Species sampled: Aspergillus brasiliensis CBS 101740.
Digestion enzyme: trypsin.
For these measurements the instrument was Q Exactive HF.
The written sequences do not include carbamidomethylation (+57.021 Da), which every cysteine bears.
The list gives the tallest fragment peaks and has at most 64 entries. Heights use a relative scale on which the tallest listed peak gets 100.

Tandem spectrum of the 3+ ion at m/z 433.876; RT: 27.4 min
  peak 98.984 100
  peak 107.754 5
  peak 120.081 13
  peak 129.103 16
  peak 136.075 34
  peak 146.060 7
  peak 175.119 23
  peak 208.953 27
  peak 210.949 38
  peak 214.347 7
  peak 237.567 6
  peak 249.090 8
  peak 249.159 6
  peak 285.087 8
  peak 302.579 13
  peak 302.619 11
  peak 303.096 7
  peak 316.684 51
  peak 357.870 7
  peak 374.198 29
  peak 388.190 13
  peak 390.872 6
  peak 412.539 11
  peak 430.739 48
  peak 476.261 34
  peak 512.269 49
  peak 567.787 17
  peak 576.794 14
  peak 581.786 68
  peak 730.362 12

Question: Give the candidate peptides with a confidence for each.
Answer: M(+15.99)EYLDRPGFR (firm)

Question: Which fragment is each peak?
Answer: y1 175.119, y4 476.261, y5++ 316.684, y6++ 374.198, y7++ 430.739, y8++ 512.269, y9++ 576.794, y6-NH3 730.362, y9-H2O++ 567.787, a2 249.090, imm F 120.081, imm Y 136.075

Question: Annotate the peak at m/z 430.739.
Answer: That peak, m/z 430.739, is y7++: the last 7 residues (LDRPGFR), charge 2+.